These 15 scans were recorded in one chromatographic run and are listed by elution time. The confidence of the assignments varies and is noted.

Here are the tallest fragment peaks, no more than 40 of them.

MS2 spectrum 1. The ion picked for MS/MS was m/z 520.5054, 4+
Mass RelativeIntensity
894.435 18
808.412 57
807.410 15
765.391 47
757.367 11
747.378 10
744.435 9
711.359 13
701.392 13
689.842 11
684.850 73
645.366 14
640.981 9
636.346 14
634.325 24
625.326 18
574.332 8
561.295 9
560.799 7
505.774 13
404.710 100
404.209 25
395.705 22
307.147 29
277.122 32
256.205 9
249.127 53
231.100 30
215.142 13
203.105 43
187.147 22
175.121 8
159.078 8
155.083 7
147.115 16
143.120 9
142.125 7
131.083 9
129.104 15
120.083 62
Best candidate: ASAEGERDGFIAQKEEADR
Confidence in the match: tentative, 60%
Also possible: none
Peak assignments:
m/z 120.083: Imm-F
m/z 689.842: y12++
m/z 747.378: y6+
m/z 640.981: y17+++
m/z 131.083: a2+
m/z 159.078: b2+
m/z 175.121: y1+

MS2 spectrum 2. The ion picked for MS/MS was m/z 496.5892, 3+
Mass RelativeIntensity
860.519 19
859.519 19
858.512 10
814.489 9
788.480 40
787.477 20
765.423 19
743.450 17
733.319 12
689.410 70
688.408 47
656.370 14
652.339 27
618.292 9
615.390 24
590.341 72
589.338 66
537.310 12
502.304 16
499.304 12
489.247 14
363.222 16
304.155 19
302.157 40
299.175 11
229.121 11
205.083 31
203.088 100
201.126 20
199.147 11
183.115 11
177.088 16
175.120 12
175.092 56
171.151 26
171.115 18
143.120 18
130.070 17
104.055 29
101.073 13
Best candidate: KIDALDVDEAQDR
Confidence in the match: fairly confident, 90%
Also possible: none
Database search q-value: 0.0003; Order taken from the database: K1-D6, A10-D12
Peak assignments:
m/z 656.370: b6+
m/z 489.247: y4+
m/z 101.073: Imm-Q
m/z 175.120: y1+
m/z 733.319: y6+
m/z 618.292: y5+

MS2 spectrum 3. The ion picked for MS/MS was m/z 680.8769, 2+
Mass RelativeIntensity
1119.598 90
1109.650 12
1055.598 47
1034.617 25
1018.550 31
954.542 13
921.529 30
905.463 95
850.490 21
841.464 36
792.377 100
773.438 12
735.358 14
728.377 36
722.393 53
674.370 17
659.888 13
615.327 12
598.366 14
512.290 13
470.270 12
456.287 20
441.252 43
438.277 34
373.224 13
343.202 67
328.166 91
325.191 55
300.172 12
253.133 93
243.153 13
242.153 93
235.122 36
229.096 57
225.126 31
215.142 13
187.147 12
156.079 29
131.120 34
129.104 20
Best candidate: IQTIIGTM(ox)NPTR
Confidence in the match: confident, 99%
Also possible: none
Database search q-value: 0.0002; Source protein: Aldo/keto reductase (RAK27_00515, A0AAW9JP74); Order taken from the database: I1-Q2, T7-N9, P10-R12
Peak assignments:
m/z 792.377: y7+
m/z 905.463: y8+
m/z 242.153: b2+
m/z 1119.598: y10+
m/z 343.202: b3+
m/z 325.191: b3-H2O+
m/z 1055.598: y10-CH4SO+
m/z 841.464: y8-CH4SO+
m/z 728.377: y7-CH4SO+
m/z 438.277: b4-H2O+
m/z 1018.550: y9+
m/z 225.126: b2-NH3+
m/z 456.287: b4+
m/z 735.358: y6+
m/z 215.142: int TI
m/z 373.224: y3+
m/z 187.147: int TI-CO
m/z 615.327: y11-H2O++

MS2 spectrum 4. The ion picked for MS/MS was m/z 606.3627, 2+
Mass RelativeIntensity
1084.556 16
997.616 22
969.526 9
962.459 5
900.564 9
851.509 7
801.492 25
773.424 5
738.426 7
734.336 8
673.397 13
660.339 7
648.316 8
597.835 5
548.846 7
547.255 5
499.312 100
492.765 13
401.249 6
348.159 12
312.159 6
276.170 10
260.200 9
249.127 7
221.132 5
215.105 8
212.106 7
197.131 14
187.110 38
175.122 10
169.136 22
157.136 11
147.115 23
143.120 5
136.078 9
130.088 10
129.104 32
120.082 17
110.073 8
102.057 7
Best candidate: DVPVKANDLLK
Confidence in the match: confident, 99%
Also possible: none
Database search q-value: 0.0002; Source protein: Ribosomal protein L11 methyltransferase (prmA, A0AAW9JRU0); Order taken from the database: A6-L9
Peak assignments:
m/z 499.312: y9++
m/z 187.110: a2+
m/z 129.104: y1-H2O+
m/z 801.492: y7+
m/z 147.115: y1+
m/z 997.616: y9+
m/z 169.136: int VP-CO
m/z 197.131: int VP
m/z 673.397: y6+
m/z 130.088: y1-NH3+
m/z 260.200: y2+
m/z 900.564: y8+
m/z 215.105: b2+
m/z 548.846: y10++
m/z 401.249: y7++
m/z 312.159: b3+

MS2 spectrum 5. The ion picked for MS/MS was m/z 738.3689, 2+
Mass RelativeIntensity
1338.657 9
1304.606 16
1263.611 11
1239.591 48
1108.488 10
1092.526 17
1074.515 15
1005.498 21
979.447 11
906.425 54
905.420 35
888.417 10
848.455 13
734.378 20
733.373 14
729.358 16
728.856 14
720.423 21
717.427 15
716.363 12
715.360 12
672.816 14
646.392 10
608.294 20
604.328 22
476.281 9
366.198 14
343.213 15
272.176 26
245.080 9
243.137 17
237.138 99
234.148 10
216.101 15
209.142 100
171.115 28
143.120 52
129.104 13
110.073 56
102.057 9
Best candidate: HVFGSKLDDTDEL
Confidence in the match: fairly confident, 90%
Also possible: none
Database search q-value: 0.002; Source protein: Cell cycle protein GpsB (gpsB, A0AAW9JY55); Order taken from the database: G4-D11
Peak assignments:
m/z 209.142: a2+
m/z 237.138: b2+
m/z 110.073: Imm-H
m/z 1239.591: y11+
m/z 608.294: b11++
m/z 1092.526: y10+
m/z 243.137: y2-H2O+
m/z 729.358: p-H2O++
m/z 1074.515: y10-H2O+
m/z 366.198: b3-H2O+
m/z 672.816: b12++
m/z 102.057: Imm-E
m/z 1338.657: y12+
m/z 245.080: int DE

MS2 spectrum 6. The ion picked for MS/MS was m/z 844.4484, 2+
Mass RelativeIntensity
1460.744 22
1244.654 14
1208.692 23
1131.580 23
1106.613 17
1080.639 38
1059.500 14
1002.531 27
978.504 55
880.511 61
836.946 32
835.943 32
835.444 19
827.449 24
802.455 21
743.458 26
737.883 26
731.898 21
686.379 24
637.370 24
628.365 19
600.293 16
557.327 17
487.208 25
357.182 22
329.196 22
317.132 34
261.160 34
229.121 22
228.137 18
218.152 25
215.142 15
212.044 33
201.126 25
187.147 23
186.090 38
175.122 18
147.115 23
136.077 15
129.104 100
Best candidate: ANMYQSIHTTVIGPR
Confidence in the match: fairly confident, 90%
Also possible: none
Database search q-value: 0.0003; Source protein: GTP diphosphokinase (RAK27_05020, A0AAW9JR63); Order taken from the database: A1-N2, S6-I7, T9-I12, G13-P14
Peak assignments:
m/z 880.511: y8+
m/z 186.090: b2+
m/z 1080.639: y10+
m/z 317.132: b3+
m/z 835.943: p-H2O++ isotope
m/z 743.458: y7+
m/z 686.379: y12++
m/z 1208.692: y11+
m/z 329.196: y3+
m/z 835.444: p-H2O++
m/z 175.122: y1+
m/z 136.077: Imm-Y
Probable second peptide in the scan: KVSELEAEGDIATGIR (2+, m/z 844.46): y8+ 802.455, y10+ 1002.531, y11+ 1131.580, y14+ 1460.744

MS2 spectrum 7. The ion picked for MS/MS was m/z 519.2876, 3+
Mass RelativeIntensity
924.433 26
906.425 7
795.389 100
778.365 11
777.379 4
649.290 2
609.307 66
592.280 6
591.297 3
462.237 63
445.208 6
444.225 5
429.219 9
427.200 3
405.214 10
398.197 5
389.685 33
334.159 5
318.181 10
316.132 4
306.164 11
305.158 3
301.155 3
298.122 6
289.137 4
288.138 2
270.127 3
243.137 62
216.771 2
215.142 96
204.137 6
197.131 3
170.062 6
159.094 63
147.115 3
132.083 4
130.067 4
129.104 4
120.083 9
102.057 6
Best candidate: LSNHEGLTTLLTEK
Confidence in the match: tentative, 60%
Also possible: none
Peak assignments:
m/z 102.057: Imm-E
m/z 130.067: y2-NH3++
m/z 147.115: y1+

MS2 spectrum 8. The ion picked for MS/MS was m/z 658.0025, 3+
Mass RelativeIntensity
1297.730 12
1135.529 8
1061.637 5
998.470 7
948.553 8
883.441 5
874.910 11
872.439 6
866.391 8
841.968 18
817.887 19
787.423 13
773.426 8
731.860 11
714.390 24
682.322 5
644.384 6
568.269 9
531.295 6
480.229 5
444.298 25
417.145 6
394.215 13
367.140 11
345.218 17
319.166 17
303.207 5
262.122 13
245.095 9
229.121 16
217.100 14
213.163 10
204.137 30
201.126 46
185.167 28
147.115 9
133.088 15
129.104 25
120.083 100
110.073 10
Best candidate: DLFTLHQDTNPNC(cam)IVGK
Confidence in the match: fairly confident, 90%
Also possible: none
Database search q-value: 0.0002; Source protein: Rrf2 family transcriptional regulator (RAK27_11665, A0AAW9JRF2); Order taken from the database: D1-L2, F3-N10, P11-I14
Peak assignments:
m/z 120.083: Imm-F
m/z 201.126: a2+
m/z 204.137: y2+
m/z 185.167: int IV-CO
m/z 129.104: y1-H2O+
m/z 229.121: b2+
m/z 787.423: y7+
m/z 394.215: y7++
m/z 110.073: Imm-H
m/z 213.163: int IV
m/z 147.115: y1+
m/z 872.439: y15++
m/z 303.207: y3+

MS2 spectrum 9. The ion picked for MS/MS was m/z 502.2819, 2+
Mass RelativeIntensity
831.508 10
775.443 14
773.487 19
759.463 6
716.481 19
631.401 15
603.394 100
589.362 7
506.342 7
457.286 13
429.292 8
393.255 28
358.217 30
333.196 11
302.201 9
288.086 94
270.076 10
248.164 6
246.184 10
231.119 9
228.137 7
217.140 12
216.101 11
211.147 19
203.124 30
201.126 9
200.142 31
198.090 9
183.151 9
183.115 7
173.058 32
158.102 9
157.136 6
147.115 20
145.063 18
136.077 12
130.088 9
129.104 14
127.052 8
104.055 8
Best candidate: DGDLPIFVK
Confidence in the match: confident, 99%
Also possible: none
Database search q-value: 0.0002; Source protein: DNA topoisomerase 4 subunit A (parC, A0AAW9JUK9); Order taken from the database: D1-G2
Peak assignments:
m/z 603.394: y5+
m/z 288.086: b3+
m/z 173.058: b2+
m/z 358.217: int PIF
m/z 393.255: y3+
m/z 147.115: y1+
m/z 211.147: int LP
m/z 716.481: y6+
m/z 145.063: a2+
m/z 129.104: y1-H2O+
m/z 457.286: int PIFV
m/z 246.184: y2+
m/z 831.508: y7+
m/z 270.076: b3-H2O+
m/z 130.088: y1-NH3+
m/z 302.201: y5++
m/z 183.151: int LP-CO
m/z 506.342: y4+

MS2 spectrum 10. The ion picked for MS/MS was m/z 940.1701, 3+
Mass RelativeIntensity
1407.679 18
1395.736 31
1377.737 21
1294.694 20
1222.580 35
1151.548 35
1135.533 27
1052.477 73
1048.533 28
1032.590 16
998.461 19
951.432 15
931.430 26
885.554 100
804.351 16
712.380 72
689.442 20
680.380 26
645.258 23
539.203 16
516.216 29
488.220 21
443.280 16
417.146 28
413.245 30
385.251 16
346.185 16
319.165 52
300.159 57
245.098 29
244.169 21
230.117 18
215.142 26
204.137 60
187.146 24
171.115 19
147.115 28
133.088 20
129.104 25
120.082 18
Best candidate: LGEIITPHGTFQTPM(ox)FM(ox)PVGTLATVK
Confidence in the match: fairly confident, 90%
Also possible: none
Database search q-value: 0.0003; Source protein: Queuine tRNA-ribosyltransferase (tgt, A0AAW9JUL5); Order taken from the database: L1-G2, I5-Q12, P14-F16, P18-V25
Peak assignments:
m/z 885.554: y9+
m/z 712.380: y13++
m/z 300.159: b3+
m/z 1395.736: b13+
m/z 413.245: b4+
m/z 147.115: y1+
m/z 680.380: y13-CH4SO++
m/z 129.104: y1-H2O+
m/z 1377.737: b13-H2O+
m/z 1294.694: b12+
m/z 171.115: b2+
m/z 120.082: Imm-F
m/z 443.280: y9++
m/z 385.251: a4+
m/z 1032.590: y10+
m/z 539.203: int PM(ox)FM(ox)

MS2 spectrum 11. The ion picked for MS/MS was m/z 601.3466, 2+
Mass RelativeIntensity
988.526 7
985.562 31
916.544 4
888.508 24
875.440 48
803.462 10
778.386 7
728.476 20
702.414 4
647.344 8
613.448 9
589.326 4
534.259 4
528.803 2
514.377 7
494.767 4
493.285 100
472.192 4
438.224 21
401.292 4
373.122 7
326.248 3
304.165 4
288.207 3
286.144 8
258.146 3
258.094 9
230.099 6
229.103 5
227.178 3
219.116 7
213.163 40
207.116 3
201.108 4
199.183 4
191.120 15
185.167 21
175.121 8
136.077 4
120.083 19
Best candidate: LVIPMLTEER picked at isotope +1
Confidence in the match: fairly confident, 90%
Also possible: none
Order taken from the database: L1-V2, T7-E8
Peak assignments:
m/z 875.440: y7+
m/z 213.163: b2+
m/z 185.167: a2+
m/z 438.224: y7++
m/z 647.344: y5+
m/z 175.121: y1+
m/z 988.526: y8+
m/z 778.386: y6+
m/z 534.259: y4+
m/z 304.165: y2+
m/z 494.767: y8++
m/z 326.248: b3+
Probable second peptide in the scan: FAPC(cam)DVLIIR (2+, m/z 602.34): b2+ 219.116, y2+ 288.207, y3+ 401.292, y4+ 514.377, y5+ 613.448, y6+ 728.476, y7+ 888.508, y8+ 985.562

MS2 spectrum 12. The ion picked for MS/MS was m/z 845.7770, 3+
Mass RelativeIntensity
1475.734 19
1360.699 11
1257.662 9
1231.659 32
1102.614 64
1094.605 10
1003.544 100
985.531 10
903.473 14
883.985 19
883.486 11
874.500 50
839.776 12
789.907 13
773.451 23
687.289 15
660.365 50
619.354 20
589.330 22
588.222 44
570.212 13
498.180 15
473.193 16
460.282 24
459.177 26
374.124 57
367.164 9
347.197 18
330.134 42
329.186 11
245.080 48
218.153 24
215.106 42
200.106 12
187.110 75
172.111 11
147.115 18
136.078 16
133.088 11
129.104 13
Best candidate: QATTSQINIGTYYEAFKPFVEK
Confidence in the match: fairly confident, 90%
Also possible: none
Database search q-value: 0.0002; Source protein: DegV family protein (RAK27_17115, A0AAW9K973); Order taken from the database: Q1-A2, T3-I7, N8-I9, G10-Y12, E14-K17, P18-E21
Peak assignments:
m/z 619.354: y5+
m/z 147.115: y1+
m/z 136.078: Imm-Y
m/z 903.473: y15++
m/z 129.104: y1-H2O+
m/z 789.907: y13++
m/z 839.776: p-H2O+++
m/z 200.106: b2+
m/z 172.111: a2+
m/z 1094.605: y9+
m/z 1257.662: y10+

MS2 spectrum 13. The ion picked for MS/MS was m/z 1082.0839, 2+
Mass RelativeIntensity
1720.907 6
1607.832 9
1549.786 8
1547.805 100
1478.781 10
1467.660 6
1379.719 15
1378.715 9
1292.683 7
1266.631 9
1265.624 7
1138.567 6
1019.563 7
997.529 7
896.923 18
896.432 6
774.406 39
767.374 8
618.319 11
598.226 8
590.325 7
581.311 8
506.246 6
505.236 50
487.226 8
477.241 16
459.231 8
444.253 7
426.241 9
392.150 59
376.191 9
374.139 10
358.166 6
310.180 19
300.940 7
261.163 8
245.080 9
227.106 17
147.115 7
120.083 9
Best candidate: GITTALEVLQQEIADRDYK
Confidence in the match: fairly confident, 90%
Also possible: none
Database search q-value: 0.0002; Source protein: Cytidylate kinase (cmk, A0AAW9K8D0); Order taken from the database: G1-A5, L6-V8, Q10-I13, A14-D15, R16-D17
Peak assignments:
m/z 310.180: y2+
m/z 1379.719: y11+ isotope
m/z 1266.631: y10+ isotope
m/z 426.241: b5-H2O+
m/z 1378.715: y11+
m/z 581.311: y4+
m/z 767.374: y6+
m/z 147.115: y1+
m/z 1265.624: y10+
m/z 444.253: b5+

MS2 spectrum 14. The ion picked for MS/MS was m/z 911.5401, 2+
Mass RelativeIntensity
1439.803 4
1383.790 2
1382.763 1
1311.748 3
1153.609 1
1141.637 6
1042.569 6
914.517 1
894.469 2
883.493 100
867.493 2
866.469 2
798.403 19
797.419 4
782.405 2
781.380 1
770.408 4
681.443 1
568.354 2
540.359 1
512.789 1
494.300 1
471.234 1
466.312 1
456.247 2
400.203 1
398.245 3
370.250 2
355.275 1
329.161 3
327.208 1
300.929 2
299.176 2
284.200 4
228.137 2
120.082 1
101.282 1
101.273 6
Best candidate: IGIVGAGIVGATTAFYLAK
Confidence in the match: fairly confident, 90%
Also possible: none
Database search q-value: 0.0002; Source protein: FAD-dependent oxidoreductase (RAK27_10375, A0AAW9JU63); Order taken from the database: I1-I3, G5-A6, G10-A11, T12-F15, Y16-K19
Peak assignments:
m/z 1042.569: y10+
m/z 1141.637: y11+
m/z 284.200: b3+
m/z 1439.803: y15+
m/z 1311.748: y13+
m/z 568.354: b7+
m/z 512.789: y10-H2O++
m/z 540.359: a7+
m/z 914.517: y8+
m/z 494.300: y4+
m/z 681.443: b8+
m/z 120.082: Imm-F

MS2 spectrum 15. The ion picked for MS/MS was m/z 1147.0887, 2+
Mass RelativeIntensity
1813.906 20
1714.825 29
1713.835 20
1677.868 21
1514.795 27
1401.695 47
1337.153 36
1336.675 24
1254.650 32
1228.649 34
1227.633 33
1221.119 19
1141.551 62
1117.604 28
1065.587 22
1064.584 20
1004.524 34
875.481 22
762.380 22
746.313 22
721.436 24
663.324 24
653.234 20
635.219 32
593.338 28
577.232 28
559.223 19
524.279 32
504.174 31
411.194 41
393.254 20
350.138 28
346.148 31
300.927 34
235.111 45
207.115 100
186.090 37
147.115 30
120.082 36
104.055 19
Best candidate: GQFSPVYLFLGTESYLADSAK
Confidence in the match: fairly confident, 90%
Also possible: none
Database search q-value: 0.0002; Source protein: DNA polymerase III subunit delta (holA, A0AAW9JTY9); Order taken from the database: G1-Q2, F3-V6, L8-L10, G11-A20
Peak assignments:
m/z 1141.551: y11+
m/z 186.090: b2+
m/z 120.082: Imm-F
m/z 147.115: y1+
m/z 1514.795: y14+
m/z 1677.868: y15+
Probable second peptide in the scan: SFDNGMIC(cam)ASEQAVIVDEEIYDEVKAEFVK (3+, m/z 1145.89): b2+ 235.111, b3+ 350.138, y3+ 393.254, y5+ 593.338, y6+ 721.436, y10+ 1227.633, y14+ 1713.835

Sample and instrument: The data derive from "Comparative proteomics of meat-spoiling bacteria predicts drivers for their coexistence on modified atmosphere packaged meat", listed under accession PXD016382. Experimental condition: material: bacterial cells; medium: meat simulation medium; time: exponential growth phase. For digestion, trypsin was used. Mass spectrometer: Q Exactive HF-X. Fragmentation method: HCD.